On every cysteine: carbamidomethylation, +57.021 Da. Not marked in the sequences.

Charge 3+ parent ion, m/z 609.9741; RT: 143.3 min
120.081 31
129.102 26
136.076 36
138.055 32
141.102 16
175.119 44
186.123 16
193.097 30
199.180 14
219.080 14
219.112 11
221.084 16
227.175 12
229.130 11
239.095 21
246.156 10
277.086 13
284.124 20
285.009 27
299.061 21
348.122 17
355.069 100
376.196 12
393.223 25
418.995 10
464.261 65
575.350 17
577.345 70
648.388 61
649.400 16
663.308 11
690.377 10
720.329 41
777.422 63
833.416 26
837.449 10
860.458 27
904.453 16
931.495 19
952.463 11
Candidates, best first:
1) GYGKDAAGIAM(ox)EAIAFAR	0.99
Modifications: oxidation on M11 | Monoisotopic mass: 1826.8985 Da | Precursor error: +1.1 ppm | Matched intensity: 64% | Backbone bonds with an ion: 11 of 17 | Protein: Signal recognition particle receptor subunit alpha (SRPRA, P08240) | Position in protein: 493-510 | Protein's organism: Homo sapiens | Observed mass: 1826.900 Da
Matched peaks: 120.081: immonium F, 136.076: immonium Y, 175.119: y1, 186.123: int. GK, 193.097: a2, 219.080: int. AM(ox), 219.112: int. AF, 229.130: y2-17, 246.156: y2, 277.086: int. M(ox)E, 348.122: int. AM(ox)E, 376.196: y3-17, 393.223: y3, 464.261: y4, 577.345: y5, 648.388: y6, 663.308: b7, 720.329: b8, 777.422: y7, 833.416: b9, 860.458: y8-64, 904.453: b10, 931.495: y9-64

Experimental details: This one is from Homo sapiens. Proteins were digested with trypsin. The method of fragmentation was HCD.